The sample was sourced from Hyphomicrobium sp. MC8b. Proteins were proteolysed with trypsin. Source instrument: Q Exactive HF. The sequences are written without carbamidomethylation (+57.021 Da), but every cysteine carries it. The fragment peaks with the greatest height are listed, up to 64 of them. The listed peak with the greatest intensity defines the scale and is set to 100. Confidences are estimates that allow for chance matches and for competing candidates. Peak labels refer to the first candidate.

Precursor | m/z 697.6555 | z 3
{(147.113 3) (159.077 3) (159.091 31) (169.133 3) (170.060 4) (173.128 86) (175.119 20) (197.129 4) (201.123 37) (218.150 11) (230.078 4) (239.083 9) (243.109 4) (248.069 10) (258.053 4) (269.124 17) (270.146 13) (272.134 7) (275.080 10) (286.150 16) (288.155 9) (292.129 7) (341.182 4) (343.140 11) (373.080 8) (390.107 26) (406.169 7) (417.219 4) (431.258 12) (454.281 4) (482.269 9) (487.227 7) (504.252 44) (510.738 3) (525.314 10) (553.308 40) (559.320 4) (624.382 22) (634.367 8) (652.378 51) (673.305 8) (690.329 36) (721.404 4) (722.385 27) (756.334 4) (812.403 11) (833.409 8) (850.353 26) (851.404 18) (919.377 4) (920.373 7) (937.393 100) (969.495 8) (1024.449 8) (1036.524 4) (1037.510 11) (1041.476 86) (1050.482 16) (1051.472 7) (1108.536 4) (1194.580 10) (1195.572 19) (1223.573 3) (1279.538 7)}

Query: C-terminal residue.
That is arginine (R).

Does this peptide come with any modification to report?
No.

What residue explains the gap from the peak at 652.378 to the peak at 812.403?
The observed gap, 160.025, agrees with the residue mass of cysteine (C) with carbamidomethylation, 160.031.

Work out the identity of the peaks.
175.119 y1 +R, 417.219 y3 +QN, 504.252 y4 +S, 690.329 y5 +W, 850.353 y6 +C, 937.393 y7 +S, 1050.482 y8 +I, 1279.538 y10 +ND, 286.150 b2 +ER, 482.269 b4 +PV, 553.308 b5 +A, 652.378 b6 +V, 812.403 b7 +C, 1041.476 b9 +ND, 272.134 y2-NH3, 487.227 y4-NH3, 673.305 y5-NH3, 919.377 y7-H2O, 920.373 y7-NH3, 269.124 b2-NH3, 634.367 b6-H2O, 1024.449 b9-NH3, 1223.573 b11-H2O, 525.314 a5, 624.382 a6, 169.133 PV-CO internal, 173.128 IS-CO internal, 197.129 PV internal, 201.123 IS internal, 230.078 ND internal, 243.109 QN internal, 248.069 SC internal, 275.080 CN internal, 390.107 CND internal, 159.091 imm(W)

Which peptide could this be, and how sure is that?
ERPVAVCNDISCWSQNR (prob. 99%)

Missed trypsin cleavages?
It has none.

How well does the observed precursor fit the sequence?
The calculated m/z is 697.6547, so the error is +1.2 ppm.

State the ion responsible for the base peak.
Identity of m/z 937.393: y7 - the last 7 residues (SCWSQNR), charge 1+.

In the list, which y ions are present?
y1, y3, y4, y5, y6, y7, y8 and y10.